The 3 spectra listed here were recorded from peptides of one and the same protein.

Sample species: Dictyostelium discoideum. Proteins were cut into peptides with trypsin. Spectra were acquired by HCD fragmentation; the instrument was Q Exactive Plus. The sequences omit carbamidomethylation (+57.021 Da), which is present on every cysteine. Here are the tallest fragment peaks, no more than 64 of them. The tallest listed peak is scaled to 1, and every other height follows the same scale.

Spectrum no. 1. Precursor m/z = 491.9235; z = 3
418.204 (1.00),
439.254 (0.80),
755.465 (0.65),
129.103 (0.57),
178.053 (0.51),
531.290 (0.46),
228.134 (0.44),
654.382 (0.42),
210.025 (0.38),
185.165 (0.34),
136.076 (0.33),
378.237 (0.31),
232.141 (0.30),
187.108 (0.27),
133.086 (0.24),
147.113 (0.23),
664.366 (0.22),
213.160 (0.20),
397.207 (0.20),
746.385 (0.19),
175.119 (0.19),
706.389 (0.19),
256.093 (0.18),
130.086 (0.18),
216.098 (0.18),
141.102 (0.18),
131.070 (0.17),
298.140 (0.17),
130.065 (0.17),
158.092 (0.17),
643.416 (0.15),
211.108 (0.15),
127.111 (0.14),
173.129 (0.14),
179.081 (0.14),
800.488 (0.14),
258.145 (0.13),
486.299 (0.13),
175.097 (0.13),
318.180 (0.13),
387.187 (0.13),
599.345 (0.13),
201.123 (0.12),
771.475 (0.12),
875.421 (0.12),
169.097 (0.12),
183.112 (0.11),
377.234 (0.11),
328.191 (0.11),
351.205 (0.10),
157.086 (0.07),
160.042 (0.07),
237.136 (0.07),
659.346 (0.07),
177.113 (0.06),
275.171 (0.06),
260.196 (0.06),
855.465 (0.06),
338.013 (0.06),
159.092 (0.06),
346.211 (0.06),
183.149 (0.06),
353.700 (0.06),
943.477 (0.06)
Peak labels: 418.204: y4, 531.290: y5, 185.165: a2, 232.141: y2, 213.160: b2, 397.207: b4-H2O, 746.385: y7, 175.119: y1, 158.092: y1-NH3, 387.187: int LDSA, 599.345: b6, 875.421: y8, 328.191: b3, 659.346: y6, 943.477: b9
Ranking:
1. VLDSAIESQIGEGR - 99%

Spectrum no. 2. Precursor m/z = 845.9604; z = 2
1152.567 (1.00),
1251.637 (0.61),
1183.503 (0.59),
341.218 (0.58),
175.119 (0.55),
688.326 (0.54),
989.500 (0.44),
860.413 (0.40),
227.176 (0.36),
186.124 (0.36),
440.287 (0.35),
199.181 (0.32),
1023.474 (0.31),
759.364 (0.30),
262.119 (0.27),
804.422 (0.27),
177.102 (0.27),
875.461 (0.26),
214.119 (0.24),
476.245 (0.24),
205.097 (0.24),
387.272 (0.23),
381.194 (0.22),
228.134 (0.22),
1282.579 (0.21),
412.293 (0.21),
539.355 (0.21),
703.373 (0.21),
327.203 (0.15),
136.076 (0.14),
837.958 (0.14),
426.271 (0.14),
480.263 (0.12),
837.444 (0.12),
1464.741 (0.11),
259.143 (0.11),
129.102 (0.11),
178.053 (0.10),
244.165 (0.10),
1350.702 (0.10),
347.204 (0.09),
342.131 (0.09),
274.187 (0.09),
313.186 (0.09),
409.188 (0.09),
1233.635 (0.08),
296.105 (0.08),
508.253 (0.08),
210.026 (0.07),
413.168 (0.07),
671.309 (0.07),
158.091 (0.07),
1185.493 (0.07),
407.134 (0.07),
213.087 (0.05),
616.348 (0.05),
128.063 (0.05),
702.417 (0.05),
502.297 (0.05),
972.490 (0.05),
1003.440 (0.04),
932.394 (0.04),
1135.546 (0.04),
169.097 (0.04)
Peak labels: 1152.567: y10, 1251.637: y11, 341.218: b3, 175.119: y1, 989.500: y9, 227.176: b2, 186.124: int NV-CO, 440.287: b4, 199.181: a2, 804.422: y7, 875.461: y8, 214.119: int NV, 387.272: y3, 228.134: int LN, 412.293: a4, 539.355: b5, 703.373: y6, 327.203: int LNV, 136.076: imm. Y, 426.271: int LNVV, 837.444: precursor-NH3^2+, 1464.741: y13, 1350.702: y12, 274.187: y2, 313.186: int NVV, 158.091: y1-NH3, 616.348: y5, 702.417: b6, 502.297: y4, 1135.546: y10-NH3
Ranking:
1. ILNVVYNATSNDLVR - 99%
Another precursor seems to contribute: GFGFVCYTAPDEATR [z=2] - 205.097: b2, 262.119: b3, 347.204: y3, 409.188: b4, 476.245: y4, 508.253: b5, 688.326: y6, 759.364: y7, 860.413: y8, 932.394: b8, 1003.440: b9, 1023.474: y9, 1183.503: y10, 1282.579: y11

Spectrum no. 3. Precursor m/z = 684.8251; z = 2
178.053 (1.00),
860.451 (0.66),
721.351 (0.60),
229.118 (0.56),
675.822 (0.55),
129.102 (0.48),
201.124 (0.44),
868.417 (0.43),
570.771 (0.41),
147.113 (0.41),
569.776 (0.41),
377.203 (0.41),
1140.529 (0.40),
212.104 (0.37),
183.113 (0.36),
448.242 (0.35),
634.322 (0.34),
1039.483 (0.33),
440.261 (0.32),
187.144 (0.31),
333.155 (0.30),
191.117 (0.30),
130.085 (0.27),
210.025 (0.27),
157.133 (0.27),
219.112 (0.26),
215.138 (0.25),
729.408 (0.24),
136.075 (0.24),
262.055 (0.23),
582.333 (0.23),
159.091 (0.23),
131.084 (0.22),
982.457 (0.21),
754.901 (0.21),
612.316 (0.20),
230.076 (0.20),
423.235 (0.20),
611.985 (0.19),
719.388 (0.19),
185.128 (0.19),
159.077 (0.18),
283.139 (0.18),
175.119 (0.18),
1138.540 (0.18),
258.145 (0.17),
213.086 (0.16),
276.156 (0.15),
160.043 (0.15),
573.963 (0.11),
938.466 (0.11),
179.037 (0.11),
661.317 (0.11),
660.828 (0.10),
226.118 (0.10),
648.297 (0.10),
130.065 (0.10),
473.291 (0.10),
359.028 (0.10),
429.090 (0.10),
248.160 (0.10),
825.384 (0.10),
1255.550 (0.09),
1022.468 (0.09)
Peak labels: 721.351: y6, 229.118: b2, 675.822: precursor-H2O^2+, 129.102: y1-H2O, 201.124: a2, 868.417: y7, 570.771: y10^2+, 147.113: y1, 377.203: y3, 1140.529: y10, 448.242: y4, 634.322: y5, 1039.483: y9, 130.085: y1-NH3, 159.091: imm. W, 982.457: y8, 258.145: y2-H2O, 276.156: y2, 648.297: b6, 1255.550: y11, 1022.468: y9-NH3
Ranking:
1. LDTGNFSWATEK - 99%

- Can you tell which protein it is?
  Small ribosomal subunit protein eS8 (rps8, Q54E24).

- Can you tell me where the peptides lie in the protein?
  LDTGNFSWATEK (64-75), ILNVVYNATSNDLVR (82-96), VLDSAIESQIGEGR (159-172).

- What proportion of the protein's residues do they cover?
  Of 211 residues, they cover 41 (19%).